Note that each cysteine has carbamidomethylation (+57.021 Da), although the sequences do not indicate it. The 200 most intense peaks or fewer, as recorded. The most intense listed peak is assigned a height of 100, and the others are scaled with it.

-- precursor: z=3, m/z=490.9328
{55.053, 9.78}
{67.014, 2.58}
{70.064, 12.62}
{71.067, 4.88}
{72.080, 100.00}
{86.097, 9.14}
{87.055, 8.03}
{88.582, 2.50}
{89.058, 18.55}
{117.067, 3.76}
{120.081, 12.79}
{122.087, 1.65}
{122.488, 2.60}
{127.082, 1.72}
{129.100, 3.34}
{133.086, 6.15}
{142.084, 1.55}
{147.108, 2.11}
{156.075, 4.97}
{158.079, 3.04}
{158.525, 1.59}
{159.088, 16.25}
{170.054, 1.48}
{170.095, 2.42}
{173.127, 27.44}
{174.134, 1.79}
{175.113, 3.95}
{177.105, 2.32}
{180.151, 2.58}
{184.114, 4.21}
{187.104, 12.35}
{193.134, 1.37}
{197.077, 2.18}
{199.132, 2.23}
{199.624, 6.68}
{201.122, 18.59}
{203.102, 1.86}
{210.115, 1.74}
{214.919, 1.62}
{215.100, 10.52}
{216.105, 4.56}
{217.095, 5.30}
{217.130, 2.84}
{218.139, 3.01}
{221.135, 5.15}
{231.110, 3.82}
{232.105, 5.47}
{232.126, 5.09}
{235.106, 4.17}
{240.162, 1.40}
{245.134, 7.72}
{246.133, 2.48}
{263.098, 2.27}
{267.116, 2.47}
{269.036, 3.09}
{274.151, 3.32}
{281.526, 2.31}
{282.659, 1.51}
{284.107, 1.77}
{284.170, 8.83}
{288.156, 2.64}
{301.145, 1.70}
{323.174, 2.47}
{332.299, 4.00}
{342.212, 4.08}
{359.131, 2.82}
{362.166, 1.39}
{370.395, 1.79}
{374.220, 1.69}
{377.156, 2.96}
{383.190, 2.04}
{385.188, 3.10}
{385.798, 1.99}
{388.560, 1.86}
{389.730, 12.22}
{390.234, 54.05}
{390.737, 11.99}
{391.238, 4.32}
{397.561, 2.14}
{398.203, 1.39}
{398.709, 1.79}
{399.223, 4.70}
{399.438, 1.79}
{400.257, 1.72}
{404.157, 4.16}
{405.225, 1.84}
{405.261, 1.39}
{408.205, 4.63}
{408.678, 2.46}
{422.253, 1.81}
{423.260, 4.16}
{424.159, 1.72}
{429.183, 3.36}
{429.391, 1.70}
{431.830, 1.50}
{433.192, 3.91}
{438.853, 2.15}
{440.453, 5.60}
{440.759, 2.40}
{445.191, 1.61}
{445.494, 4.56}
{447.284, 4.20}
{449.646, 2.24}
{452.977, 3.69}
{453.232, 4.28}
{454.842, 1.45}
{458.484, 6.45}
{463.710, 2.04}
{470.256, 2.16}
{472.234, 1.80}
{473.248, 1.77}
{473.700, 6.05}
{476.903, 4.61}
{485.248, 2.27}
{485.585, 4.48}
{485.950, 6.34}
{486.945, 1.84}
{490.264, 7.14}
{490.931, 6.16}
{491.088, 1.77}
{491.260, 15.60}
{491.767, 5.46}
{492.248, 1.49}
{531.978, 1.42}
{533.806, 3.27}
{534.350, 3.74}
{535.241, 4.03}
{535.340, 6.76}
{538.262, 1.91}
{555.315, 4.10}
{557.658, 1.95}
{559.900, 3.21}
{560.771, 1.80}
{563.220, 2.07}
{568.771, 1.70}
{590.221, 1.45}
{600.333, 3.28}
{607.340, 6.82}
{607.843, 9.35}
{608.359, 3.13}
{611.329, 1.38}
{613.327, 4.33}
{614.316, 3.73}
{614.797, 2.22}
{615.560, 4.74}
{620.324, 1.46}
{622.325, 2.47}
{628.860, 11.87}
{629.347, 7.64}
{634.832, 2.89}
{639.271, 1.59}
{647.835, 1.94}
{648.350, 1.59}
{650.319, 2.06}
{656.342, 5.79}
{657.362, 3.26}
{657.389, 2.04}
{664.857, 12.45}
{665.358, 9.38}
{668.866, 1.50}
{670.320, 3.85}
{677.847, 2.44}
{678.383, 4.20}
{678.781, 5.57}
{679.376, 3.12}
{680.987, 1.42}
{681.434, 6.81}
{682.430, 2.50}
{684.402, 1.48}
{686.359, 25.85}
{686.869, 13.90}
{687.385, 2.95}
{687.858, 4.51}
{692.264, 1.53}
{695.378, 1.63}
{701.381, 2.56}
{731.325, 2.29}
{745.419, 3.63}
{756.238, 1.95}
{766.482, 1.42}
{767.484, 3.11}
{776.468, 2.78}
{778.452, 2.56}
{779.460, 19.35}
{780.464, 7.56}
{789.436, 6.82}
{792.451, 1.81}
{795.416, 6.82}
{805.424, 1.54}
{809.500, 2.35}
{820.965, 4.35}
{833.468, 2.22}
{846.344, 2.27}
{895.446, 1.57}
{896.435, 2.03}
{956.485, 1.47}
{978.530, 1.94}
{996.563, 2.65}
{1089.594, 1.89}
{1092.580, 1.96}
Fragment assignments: no ion series assigned
Top candidate: not identified

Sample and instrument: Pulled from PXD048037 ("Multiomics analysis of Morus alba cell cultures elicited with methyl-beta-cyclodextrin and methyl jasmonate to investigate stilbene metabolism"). Organism(s): Morus alba. The sample: material: suspension culture cells; extract: total protein, phenol extraction, tryptic digest. Enzyme used for proteolysis: trypsin. Tandem mass spectra were obtained on 6550 iFunnel Q-TOF LC/MS by means of CID fragmentation.